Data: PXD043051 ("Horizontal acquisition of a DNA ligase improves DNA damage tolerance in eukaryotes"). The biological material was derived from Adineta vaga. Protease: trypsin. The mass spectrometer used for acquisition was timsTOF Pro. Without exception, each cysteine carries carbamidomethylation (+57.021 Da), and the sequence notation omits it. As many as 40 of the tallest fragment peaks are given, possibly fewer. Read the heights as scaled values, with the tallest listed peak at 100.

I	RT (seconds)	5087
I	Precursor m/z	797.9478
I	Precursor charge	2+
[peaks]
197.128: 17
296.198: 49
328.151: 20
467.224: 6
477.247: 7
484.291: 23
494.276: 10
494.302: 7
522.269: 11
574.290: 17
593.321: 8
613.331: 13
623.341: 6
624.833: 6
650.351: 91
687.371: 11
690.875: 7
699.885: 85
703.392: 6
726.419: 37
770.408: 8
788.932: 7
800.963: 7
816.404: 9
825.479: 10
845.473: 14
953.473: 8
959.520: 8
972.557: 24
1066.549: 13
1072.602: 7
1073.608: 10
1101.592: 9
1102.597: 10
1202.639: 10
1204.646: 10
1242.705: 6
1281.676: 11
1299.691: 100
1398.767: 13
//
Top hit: PVVPTEFVLEHLSK - almost certain, 99%
Chemical formula: C75H119N17O21; Calculated mass: 1593.8766 Da; Precursor error: +2.8 ppm; Explained intensity: 83%; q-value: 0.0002; Cleavage: one end was not made by the enzyme; Order not fixed by the main ion series: P1-V2, L12-K14
Peak annotations:
197.13 → b2
296.20 → b3
328.15 → int PTE
467.22 → int EHLS
484.29 → y4
494.30 → b5
574.29 → int PTEFV
593.32 → y10-NH3²⁺
613.33 → y5
623.34 → b6
624.83 → b11²⁺
650.35 → y11²⁺
687.37 → int PTEFVL
690.88 → y12-H2O²⁺
699.89 → y12²⁺
726.42 → y6
770.41 → b7
788.93 → p-H2O²⁺
825.48 → y7
972.56 → y8
1101.59 → y9
1102.60 → y9 iso1
1202.64 → y10
1281.68 → y11-H2O
1299.69 → y11
1398.77 → y12